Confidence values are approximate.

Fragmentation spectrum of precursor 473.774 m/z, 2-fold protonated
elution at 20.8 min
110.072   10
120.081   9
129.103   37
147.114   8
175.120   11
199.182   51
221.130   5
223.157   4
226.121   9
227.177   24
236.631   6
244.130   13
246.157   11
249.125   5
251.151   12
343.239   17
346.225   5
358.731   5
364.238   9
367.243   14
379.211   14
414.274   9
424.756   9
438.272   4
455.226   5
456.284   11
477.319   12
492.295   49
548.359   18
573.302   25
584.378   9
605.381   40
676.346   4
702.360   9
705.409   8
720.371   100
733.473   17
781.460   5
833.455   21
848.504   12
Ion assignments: y1 175.12, y2 246.16, y4++ 236.63, y5 573.30, y6 720.37, y7 833.46, b2 227.18, y4-NH3 455.23, y6-H2O 702.36, a2 199.18, int FT-CO 221.13, int FT 249.13, F immonium 120.08
Candidates, best first:
1) ILFTPEAR (very strong, 99%)
Chemical formula: C44H71N11O12
Monoisotopic mass: 945.5284 Da
Matched intensity: 44%
Protein match: Alcohol dehydrogenase GroES-like domain protein (DEACI_1496, A0A8S0VWG3)
Position in protein: 343-350
Organism: Acididesulfobacillus acetoxydans
Order not shown by the fragments: P5-E6
Likely co-fragmented peptide: HLIIAAGGTGLAPVK [z=3] - y1 147.11, b2 251.15, b3 364.24, y4 414.27, b4 477.32, b5 548.36, y6 584.38

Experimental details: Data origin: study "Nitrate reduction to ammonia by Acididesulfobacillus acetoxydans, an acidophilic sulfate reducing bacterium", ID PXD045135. Sample organism: Acididesulfobacillus acetoxydans. Conditions of this sample: strain: DSM 29876; material: cells; medium: anoxic basal medium with glycerol and yeast extract; time: mid-exponential phase; treatment: nitrate as electron acceptor (20 mM nitrate). Protease for the digest: trypsin. Fragmentation: HCD; instrument: Orbitrap Exploris 480.